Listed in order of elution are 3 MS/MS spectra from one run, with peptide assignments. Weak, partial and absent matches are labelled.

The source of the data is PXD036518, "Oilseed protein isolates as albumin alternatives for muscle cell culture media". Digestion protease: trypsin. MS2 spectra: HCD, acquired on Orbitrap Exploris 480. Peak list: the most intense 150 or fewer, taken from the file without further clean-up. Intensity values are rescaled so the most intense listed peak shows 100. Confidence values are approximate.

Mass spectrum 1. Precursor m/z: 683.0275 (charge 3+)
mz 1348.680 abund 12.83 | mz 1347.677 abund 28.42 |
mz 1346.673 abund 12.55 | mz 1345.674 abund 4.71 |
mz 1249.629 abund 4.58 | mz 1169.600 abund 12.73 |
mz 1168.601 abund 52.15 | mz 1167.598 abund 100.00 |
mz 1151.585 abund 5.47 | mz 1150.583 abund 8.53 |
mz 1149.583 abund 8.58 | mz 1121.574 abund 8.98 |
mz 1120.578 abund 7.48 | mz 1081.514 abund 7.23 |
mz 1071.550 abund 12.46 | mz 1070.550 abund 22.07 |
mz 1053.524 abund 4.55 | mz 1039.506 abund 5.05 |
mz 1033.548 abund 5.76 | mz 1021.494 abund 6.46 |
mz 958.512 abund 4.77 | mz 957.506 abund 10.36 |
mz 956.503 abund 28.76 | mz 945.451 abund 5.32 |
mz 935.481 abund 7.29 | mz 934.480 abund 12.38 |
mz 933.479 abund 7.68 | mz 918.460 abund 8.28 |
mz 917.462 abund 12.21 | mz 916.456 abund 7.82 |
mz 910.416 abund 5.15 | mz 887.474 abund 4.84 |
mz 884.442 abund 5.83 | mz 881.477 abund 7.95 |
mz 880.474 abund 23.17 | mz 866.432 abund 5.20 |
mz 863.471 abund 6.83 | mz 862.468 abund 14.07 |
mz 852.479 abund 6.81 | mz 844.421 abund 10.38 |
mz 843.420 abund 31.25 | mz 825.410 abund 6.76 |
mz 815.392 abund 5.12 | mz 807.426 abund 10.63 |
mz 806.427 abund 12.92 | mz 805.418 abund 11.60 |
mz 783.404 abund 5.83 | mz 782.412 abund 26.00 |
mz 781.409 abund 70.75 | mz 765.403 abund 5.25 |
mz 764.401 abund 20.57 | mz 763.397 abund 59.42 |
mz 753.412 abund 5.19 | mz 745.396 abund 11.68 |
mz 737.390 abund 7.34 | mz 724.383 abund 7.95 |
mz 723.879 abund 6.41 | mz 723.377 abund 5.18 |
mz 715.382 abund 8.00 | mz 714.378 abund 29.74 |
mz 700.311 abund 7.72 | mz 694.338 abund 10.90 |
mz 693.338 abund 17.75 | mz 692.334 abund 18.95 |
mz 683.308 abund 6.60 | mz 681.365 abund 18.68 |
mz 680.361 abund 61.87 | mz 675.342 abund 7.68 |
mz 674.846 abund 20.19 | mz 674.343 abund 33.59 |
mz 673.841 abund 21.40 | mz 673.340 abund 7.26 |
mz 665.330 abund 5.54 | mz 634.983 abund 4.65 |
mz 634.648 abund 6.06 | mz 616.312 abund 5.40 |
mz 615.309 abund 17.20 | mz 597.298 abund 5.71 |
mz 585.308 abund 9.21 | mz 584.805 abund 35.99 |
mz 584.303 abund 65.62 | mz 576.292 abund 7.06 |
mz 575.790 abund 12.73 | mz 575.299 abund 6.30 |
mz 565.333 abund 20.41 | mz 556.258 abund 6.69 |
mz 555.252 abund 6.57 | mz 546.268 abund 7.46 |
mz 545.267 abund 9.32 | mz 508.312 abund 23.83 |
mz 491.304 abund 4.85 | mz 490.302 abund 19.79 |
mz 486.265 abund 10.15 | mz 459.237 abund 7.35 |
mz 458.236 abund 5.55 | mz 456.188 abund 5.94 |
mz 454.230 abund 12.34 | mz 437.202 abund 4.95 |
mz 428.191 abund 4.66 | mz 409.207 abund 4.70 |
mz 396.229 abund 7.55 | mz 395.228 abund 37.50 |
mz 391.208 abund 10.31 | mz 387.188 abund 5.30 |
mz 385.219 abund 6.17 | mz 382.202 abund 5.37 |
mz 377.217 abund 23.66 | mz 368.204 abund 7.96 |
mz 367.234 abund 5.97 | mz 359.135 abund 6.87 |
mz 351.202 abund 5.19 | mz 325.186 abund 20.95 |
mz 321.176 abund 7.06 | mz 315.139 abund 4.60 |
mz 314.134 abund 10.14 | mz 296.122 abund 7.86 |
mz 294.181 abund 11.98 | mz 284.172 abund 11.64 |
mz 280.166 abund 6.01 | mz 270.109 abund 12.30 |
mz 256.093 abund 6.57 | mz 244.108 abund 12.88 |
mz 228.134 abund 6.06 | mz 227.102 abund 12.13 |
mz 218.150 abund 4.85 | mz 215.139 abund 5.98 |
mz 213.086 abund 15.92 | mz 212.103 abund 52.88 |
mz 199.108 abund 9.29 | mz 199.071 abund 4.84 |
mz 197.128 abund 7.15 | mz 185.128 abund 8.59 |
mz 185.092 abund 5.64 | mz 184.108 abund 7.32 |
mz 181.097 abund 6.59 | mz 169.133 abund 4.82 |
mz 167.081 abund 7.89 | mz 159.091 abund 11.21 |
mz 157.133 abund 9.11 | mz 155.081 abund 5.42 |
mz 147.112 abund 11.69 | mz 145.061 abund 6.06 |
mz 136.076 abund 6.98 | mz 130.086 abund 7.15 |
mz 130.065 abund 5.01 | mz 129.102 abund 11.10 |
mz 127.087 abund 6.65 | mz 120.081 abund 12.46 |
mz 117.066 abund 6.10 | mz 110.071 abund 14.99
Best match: [Delta:H(2)C(2)]-PGITLGDTVPNLEVETTHK
Probability: 0.85
Could also be: something else (0.15)
Assignments: y1 at 147.112, y2 at 284.172, y3 at 385.219, y4 at 486.265, y5 at 615.309, y6 at 714.378, y7 at 843.420, y8 at 956.503, y9 at 1070.550, y10 at 1167.598, y10 2+ at 584.303, b2 at 181.097, b3 at 294.181, b4 at 395.228, b5 at 508.312, b6 at 565.333, b7 at 680.361, b8 at 781.409, b9 at 880.474, y1-H2O at 129.102, y1-NH3 at 130.086, y3-H2O 2+ at 184.108, y5-H2O at 597.298, y7-H2O at 825.410, y9-NH3 at 1053.524, y10-H2O at 1149.583, y10-H2O 2+ at 575.299, y10-NH3 2+ at 575.790, b4-H2O at 377.217, b5-H2O at 490.302, b8-H2O at 763.397, b9-H2O at 862.468, a4 at 367.234, a8 at 753.412, a9 at 852.479, internal VP-CO at 169.133, internal VP at 197.128, internal PN at 212.103, internal IT at 215.139, internal NL at 228.134, internal PNL at 325.186, internal TLGD at 387.188, internal PNLE at 454.230, imm H at 110.071, b4 M+1 at 396.229, b5-H2O M+1 at 491.304, y10-NH3 2+ M+1 at 576.292, y10 2+ M+1 at 584.805, y10 2+ M+2 at 585.308, y5 M+1 at 616.312, b7 M+1 at 681.365, y6 M+1 at 715.382, b8-H2O M+1 at 764.401, b8-H2O M+2 at 765.403, b8 M+1 at 782.412, y7 M+1 at 844.421, b9-H2O M+1 at 863.471, b9 M+1 at 881.477, y8 M+1 at 957.506, y8 M+2 at 958.512, y9 M+1 at 1071.550, y10-H2O M+1 at 1150.583, y10-H2O M+2 at 1151.585, y10 M+1 at 1168.601, y10 M+2 at 1169.600

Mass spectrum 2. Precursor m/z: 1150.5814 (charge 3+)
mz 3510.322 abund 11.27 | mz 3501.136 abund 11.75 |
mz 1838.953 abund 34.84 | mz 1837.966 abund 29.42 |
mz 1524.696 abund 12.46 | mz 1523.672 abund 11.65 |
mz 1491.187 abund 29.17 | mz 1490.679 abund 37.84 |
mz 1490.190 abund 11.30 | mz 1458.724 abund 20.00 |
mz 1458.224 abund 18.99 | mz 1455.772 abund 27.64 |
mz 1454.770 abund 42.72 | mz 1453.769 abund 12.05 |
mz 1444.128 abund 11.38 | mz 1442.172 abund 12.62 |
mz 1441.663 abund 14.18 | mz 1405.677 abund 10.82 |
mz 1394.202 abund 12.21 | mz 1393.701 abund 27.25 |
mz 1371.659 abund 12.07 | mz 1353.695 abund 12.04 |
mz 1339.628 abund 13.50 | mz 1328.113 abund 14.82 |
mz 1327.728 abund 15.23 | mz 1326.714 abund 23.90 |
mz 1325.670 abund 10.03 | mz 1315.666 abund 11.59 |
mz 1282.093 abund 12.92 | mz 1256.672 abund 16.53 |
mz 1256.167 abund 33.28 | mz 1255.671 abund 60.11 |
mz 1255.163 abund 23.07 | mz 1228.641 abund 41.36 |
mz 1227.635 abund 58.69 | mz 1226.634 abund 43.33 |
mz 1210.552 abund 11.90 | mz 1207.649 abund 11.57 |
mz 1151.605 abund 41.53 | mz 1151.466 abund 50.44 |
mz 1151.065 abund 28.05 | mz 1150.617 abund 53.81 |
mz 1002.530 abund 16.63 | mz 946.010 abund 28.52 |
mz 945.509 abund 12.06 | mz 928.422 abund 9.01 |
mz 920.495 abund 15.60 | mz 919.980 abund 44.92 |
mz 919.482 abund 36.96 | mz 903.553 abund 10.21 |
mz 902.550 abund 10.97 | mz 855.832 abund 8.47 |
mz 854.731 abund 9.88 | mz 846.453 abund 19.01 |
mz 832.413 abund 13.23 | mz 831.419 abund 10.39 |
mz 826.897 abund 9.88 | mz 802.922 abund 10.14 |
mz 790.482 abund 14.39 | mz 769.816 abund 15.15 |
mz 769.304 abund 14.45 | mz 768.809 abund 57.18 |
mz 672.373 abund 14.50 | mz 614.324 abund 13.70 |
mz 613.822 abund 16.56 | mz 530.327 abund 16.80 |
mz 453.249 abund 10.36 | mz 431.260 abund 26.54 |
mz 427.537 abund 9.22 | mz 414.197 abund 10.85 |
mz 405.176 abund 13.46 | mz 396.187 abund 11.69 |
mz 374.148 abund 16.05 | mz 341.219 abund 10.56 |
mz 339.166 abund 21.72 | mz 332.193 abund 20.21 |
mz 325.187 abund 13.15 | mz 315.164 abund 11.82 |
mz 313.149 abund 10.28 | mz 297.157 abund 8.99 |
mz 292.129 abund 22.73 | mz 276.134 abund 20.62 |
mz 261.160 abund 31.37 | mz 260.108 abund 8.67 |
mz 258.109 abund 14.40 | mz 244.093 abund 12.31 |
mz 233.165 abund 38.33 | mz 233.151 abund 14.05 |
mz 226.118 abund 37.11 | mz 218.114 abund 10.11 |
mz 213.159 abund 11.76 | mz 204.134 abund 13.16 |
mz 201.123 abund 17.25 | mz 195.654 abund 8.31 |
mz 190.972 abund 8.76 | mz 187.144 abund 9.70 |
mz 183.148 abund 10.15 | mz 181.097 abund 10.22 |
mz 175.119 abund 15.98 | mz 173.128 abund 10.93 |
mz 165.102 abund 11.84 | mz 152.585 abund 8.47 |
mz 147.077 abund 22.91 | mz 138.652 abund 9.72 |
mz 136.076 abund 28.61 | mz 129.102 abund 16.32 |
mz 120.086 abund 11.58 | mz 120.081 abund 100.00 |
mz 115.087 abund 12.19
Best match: FLFQEM[Oxidation]EPNTFLVPHHLDADYVFLVVQGK
Probability: 0.80
Could also be: something else (0.20)
Assignments: y2 at 204.134, y3 at 332.193, y4 at 431.260, y5 at 530.327, y7 at 790.482, y12 at 1353.695, y16 at 1837.966, y16 2+ at 919.482, y22 2+ at 1255.163, b2 at 261.160, y1-H2O at 129.102, y3-NH3 at 315.164, a2 at 233.165, internal PNT at 313.149, internal FQE at 405.176, internal PNTFLV at 672.373, imm F at 120.081, imm Y at 136.076, y16 2+ M+1 at 919.980, y22 2+ M+1 at 1255.671, y22 2+ M+2 at 1256.167, y22 2+ M+3 at 1256.672

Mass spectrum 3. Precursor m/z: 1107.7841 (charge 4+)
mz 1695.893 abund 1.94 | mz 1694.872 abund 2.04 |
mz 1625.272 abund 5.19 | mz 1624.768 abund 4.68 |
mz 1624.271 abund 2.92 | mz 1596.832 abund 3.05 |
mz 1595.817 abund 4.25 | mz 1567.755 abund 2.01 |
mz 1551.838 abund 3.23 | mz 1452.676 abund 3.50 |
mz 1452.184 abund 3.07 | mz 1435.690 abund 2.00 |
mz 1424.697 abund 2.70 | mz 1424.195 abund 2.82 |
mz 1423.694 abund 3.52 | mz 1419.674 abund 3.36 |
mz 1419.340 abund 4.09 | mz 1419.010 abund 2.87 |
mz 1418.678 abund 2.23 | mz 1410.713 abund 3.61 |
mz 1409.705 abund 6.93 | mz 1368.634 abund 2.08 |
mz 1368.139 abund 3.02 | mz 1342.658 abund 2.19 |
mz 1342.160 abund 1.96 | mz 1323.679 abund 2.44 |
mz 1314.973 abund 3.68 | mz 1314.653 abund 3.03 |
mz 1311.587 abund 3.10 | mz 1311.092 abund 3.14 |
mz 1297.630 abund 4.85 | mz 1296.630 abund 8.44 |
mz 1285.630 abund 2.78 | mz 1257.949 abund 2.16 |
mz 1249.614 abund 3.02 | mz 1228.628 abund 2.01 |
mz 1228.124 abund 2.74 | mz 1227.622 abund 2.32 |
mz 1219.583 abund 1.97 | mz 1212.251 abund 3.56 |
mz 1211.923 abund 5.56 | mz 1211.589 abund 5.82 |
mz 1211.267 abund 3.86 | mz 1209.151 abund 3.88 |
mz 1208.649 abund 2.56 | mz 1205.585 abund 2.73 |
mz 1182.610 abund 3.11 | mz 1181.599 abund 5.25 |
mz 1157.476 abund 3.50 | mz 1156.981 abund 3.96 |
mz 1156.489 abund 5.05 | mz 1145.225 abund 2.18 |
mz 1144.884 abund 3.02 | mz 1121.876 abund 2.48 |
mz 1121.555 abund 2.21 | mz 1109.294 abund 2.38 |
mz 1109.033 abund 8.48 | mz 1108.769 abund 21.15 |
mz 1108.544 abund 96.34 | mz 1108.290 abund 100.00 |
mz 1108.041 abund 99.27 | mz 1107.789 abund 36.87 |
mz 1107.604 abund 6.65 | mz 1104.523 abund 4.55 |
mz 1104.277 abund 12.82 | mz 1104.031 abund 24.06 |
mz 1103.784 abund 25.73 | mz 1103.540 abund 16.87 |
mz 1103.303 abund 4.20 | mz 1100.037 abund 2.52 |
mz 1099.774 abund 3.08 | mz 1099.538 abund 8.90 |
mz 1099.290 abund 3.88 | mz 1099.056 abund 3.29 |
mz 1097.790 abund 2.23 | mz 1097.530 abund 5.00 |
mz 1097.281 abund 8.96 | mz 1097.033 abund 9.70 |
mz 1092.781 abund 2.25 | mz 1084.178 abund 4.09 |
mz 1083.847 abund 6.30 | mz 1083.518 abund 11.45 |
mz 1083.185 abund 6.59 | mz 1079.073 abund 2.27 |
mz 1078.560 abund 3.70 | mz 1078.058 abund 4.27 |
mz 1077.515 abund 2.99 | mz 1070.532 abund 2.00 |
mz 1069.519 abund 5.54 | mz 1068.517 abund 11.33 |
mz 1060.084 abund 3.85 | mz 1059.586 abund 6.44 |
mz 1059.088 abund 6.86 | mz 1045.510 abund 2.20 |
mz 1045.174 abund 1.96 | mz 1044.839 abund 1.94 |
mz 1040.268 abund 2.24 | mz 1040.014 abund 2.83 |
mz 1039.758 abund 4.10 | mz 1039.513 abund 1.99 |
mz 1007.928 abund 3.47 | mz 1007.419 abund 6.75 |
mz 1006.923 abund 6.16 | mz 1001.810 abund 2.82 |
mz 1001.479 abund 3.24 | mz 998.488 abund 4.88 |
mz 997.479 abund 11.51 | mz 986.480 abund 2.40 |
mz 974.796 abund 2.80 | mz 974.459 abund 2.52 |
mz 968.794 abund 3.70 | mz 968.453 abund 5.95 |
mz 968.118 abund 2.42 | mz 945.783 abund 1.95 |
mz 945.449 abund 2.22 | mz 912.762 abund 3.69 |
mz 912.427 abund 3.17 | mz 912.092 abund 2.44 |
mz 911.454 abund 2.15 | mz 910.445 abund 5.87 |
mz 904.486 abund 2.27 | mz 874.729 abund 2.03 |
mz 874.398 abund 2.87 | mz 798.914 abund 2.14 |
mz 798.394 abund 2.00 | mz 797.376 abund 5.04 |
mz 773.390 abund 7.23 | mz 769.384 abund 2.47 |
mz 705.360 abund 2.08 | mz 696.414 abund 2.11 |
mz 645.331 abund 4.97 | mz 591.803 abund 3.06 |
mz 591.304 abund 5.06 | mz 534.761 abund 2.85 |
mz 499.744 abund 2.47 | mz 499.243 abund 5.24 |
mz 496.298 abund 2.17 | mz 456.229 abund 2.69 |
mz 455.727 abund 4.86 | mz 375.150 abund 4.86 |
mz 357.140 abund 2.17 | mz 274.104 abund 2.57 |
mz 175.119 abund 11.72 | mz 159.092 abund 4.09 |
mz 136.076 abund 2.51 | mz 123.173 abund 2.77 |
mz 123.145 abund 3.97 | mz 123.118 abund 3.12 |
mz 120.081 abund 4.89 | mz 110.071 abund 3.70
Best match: TGDTIATHPGVAQWFYNDGNQPLVIVSVLDLASHQNQLDR plus a calcium ion in place of two protons (+37.947 Da), site not determined
Probability: 0.90
Could also be: -
Assignments: y1 at 175.119, y5 at 645.331, y6 at 773.390, y7 at 910.445, y7 2+ at 455.727, y8 at 997.479, y8 2+ at 499.243, y9 at 1068.517, y9 2+ at 534.761, y10 at 1181.599, y10 2+ at 591.304, y11 at 1296.630, y12 at 1409.705, y12 2+ at 705.360, y14 at 1595.817, y15 at 1694.872, y16 2+ at 904.486, y19 2+ at 1059.088, y22 2+ at 1208.649, y24 2+ at 1342.160, y25 2+ at 1423.694, y32 3+ at 1211.267, y37 4+ at 1039.513, b3 at 274.104, b4 at 375.150, b8 at 797.376, b13 at 1249.614, b14 at 1435.690, b18 2+ at 1006.923, b21 2+ at 1156.489, b24 2+ at 1311.092, b30 2+ at 1624.271, b4-H2O at 357.140, a8 at 769.384, parent-NH3 4+ at 1103.540, parent 4+ at 1107.789, imm H at 110.071, imm F at 120.081, imm Y at 136.076, imm W at 159.092, y7 2+ M+1 at 456.229, y8 2+ M+1 at 499.744, y10 2+ M+1 at 591.803, y7 M+1 at 911.454, y8 M+1 at 998.488, b18 2+ M+1 at 1007.419, b18 2+ M+2 at 1007.928, y37 4+ M+1 at 1039.758, y37 4+ M+2 at 1040.014, y37 4+ M+3 at 1040.268, y19 2+ M+1 at 1059.586, y19 2+ M+2 at 1060.084, y9 M+1 at 1069.519, parent-NH3 4+ M+1 at 1103.784, parent-NH3 4+ M+2 at 1104.031, parent-NH3 4+ M+3 at 1104.277, parent 4+ M+1 at 1108.041, parent 4+ M+2 at 1108.290, parent 4+ M+3 at 1108.544, b21 2+ M+1 at 1156.981, b21 2+ M+2 at 1157.476, y10 M+1 at 1182.610, y22 2+ M+1 at 1209.151, y11 M+1 at 1297.630, b24 2+ M+1 at 1311.587, y24 2+ M+1 at 1342.658, y12 M+1 at 1410.713, y25 2+ M+1 at 1424.195, y25 2+ M+2 at 1424.697, y14 M+1 at 1596.832, b30 2+ M+1 at 1624.768, b30 2+ M+2 at 1625.272